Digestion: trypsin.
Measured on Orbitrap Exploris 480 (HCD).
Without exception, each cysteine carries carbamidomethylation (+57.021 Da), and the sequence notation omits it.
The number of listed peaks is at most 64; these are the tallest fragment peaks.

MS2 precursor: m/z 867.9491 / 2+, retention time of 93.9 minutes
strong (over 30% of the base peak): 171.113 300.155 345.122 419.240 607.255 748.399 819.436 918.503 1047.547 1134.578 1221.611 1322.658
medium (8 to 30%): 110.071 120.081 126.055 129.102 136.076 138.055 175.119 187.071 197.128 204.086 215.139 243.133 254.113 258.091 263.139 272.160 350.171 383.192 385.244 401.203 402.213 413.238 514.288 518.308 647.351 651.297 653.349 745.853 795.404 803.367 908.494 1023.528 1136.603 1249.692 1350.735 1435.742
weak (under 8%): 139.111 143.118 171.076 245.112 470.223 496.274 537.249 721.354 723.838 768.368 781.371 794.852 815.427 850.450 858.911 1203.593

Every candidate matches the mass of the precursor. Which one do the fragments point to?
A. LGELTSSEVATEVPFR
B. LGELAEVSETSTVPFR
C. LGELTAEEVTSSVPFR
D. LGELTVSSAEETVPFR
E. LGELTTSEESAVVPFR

Answer: A, LGELTSSEVATEVPFR. Matching b and y ions: 16 for A, 9 for B, 10 for C, 11 for D and 10 for E.

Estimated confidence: near certain
Peak assignments: {"y1 +R": 175.12, "y3 +PF": 419.24, "y4 +V": 518.31, "y5 +E": 647.35, "y6 +T": 748.40, "y7 +A": 819.44, "y8 +V": 918.50, "y9 +E": 1047.55, "y10 +S": 1134.58, "y11 +S": 1221.61, "y12 +T": 1322.66, "y13 +L": 1435.74, "b2 +LG": 171.11, "b3 +E": 300.16, "b4 +L": 413.24, "b5 +T": 514.29, "y3-NH3": 402.21, "y11-H2O": 1203.59, "b5-H2O": 496.27, "a2": 143.12, "a3": 272.16, "a4": 385.24, "int. GE": 187.07, "int. VP": 197.13, "int. LT": 215.14, "int. EL": 243.13, "int. GELT": 401.20, "imm F": 120.08}